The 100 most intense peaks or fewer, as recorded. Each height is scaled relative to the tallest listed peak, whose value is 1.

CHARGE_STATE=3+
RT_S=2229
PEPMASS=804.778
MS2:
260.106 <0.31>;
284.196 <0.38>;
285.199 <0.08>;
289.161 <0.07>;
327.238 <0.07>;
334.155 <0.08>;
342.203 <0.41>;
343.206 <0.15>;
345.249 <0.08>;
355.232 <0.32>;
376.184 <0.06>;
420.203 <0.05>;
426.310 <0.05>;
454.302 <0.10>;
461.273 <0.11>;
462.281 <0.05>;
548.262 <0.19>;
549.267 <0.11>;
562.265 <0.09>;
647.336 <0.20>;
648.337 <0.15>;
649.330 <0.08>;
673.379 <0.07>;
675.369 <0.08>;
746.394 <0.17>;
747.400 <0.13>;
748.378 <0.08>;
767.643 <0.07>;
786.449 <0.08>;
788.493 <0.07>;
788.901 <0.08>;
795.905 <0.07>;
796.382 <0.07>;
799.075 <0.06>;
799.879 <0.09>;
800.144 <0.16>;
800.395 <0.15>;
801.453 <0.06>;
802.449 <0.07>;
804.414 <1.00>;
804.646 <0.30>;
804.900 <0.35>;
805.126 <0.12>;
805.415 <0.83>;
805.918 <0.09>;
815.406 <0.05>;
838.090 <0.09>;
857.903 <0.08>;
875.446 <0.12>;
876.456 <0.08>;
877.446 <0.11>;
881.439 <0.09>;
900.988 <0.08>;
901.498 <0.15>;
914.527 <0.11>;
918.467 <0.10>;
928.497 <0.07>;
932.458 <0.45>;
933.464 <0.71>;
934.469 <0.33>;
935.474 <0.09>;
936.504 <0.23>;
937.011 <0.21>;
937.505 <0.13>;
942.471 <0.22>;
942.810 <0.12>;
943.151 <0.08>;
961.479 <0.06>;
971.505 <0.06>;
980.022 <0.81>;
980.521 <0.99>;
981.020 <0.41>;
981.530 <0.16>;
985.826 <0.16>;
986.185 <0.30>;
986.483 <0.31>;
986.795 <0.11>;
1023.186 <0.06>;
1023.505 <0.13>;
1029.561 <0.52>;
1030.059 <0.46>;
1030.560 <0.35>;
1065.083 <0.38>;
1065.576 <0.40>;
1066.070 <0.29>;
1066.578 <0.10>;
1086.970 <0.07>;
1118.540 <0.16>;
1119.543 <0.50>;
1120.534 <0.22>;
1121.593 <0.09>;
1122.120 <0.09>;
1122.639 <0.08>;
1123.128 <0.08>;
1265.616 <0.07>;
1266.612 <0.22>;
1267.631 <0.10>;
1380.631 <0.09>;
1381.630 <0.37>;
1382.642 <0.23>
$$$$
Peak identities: 345.25 is y3, 788.49 is y8, 786.45 is y16 2+, 900.99 is y18 2+, 936.50 is y19 2+, 980.02 is y20 2+, 1029.56 is y21 2+, 1065.08 is y22 2+, 284.20 is b3, 355.23 is b4, 454.30 is b5, 327.24 is y3-H2O, 426.31 is y4-H2O, 971.51 is y20-NH3 2+, 1023.51 is b11-H2O, 285.20 is b3 iso1, 901.50 is y18 2+ iso1, 937.01 is y19 2+ iso1, 937.51 is y19 2+ iso2, 980.52 is y20 2+ iso1, 981.02 is y20 2+ iso2, 981.53 is y20 2+ iso3, 1030.06 is y21 2+ iso1, 1030.56 is y21 2+ iso2, 1065.58 is y22 2+ iso1, 1066.07 is y22 2+ iso2, 1066.58 is y22 2+ iso3
Best hit: GILAVSANDAEAAAKELGTSVVVVK - highly likely
Mods: none
Share of listed intensity explained: 36%
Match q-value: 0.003
Protein match: Succinate--CoA ligase [ADP-forming] subunit beta (sucC, Q1D6I9)
Protein positions: 22-46
Taxon: Myxococcus xanthus
Order taken from the database: G1-L3, N8-D9, A10-L17, G18-V22, V23-K25
Another precursor seems to contribute: ILDFWGEVVQMNR (2+), giving 289.16 is y2, 342.20 is b3, 420.20 is y3, 548.26 is y4, 746.39 is y6, 932.46 is y8, 1118.54 is y9, 1380.63 is y11

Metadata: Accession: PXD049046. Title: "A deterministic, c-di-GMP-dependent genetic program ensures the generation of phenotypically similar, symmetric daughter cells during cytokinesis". Origin (species): Myxococcus xanthus. Conditions of this sample: material: cells; treatment: biotin 100 µM and cephalexin 35 µg/ml; time: 4 h; medium: 1% CTT liquid medium; extract: streptavidin enrichment of biotinylated proteins, on-bead tryptic digest. Peptides were generated by digestion with trypsin. The measurements used Orbitrap Exploris 480 as the mass spectrometer and HCD for fragmentation.